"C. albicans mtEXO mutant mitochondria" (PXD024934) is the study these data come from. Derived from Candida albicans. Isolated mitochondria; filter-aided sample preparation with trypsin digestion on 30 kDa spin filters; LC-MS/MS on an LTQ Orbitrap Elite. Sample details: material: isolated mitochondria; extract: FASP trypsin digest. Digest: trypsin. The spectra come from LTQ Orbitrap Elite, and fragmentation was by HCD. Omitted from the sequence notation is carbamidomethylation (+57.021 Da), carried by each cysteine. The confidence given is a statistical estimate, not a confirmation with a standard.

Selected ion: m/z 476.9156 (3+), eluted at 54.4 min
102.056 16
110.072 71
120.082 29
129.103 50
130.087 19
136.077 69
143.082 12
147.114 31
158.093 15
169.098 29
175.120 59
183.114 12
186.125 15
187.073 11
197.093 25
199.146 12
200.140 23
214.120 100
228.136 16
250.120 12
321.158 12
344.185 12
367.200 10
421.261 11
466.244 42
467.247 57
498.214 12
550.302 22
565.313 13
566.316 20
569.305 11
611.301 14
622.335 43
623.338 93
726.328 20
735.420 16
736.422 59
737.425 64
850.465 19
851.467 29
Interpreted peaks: 175.120 -> y(1) | 421.261 -> y(3) | 550.302 -> y(4) | 344.185 -> y(5)(2+) | 158.093 -> y(1)-17 | 102.056 -> a(1) | 110.072 -> imm. H | 120.082 -> imm. F
Sequences that fit:
#1 ELDREVHEFVR	0.90
Mods: none
Elemental formula: C62H97N19O20
Calculated monoisotopic mass: 1427.7157 Da
Explained intensity: 19%
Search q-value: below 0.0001
Source protein: Lmo1p (LMO1, A0A1D8PR98)
Protein positions: 435-445
Measured neutral mass: 1427.725 Da
Order not fixed by the main ion series: E1-V6, F9-V10